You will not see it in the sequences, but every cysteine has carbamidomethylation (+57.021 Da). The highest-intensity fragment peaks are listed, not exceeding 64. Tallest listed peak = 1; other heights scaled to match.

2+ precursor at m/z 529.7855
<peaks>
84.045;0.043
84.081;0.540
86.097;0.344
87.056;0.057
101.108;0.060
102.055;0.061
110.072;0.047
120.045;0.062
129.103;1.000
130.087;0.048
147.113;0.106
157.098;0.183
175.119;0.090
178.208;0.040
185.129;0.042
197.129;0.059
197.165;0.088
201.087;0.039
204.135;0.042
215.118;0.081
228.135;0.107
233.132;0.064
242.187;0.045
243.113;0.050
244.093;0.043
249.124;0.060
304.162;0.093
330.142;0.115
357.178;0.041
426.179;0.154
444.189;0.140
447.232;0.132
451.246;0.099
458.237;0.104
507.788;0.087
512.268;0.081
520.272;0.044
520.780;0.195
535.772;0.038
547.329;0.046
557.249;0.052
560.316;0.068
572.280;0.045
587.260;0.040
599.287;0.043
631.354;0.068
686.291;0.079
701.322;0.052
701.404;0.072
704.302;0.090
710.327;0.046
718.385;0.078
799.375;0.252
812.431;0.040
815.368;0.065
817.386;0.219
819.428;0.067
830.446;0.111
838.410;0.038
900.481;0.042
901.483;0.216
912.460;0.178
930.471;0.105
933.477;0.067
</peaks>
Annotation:
y1 147.113
y5 704.302
y6 817.386
y7 930.471
b2 242.187
b7 912.460
y1-H2O 129.103
y1-NH3 130.087
a1 101.108
parent-H2O(2+) 520.780
imm K-NH3 84.081
imm L/I 86.097
Possible peptides:
1. KIIAN(deam)KY(ph)K - 0.99
PTMs: deamidation on N5 and phosphorylation on Y7; Molecular formula: C46H80N11O15P; Calculated monoisotopic mass: 1057.5573 Da; Matched intensity: 42%; Observed mass: 1057.556 Da

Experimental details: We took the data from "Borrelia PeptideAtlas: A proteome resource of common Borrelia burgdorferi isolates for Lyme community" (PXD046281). The sample under study is from Borreliella burgdorferi. Sample conditions: run type: fraction series; strain: B31-5A4; extract: total proteome, high pH reversed-phase fractionation; fraction: fraction 8.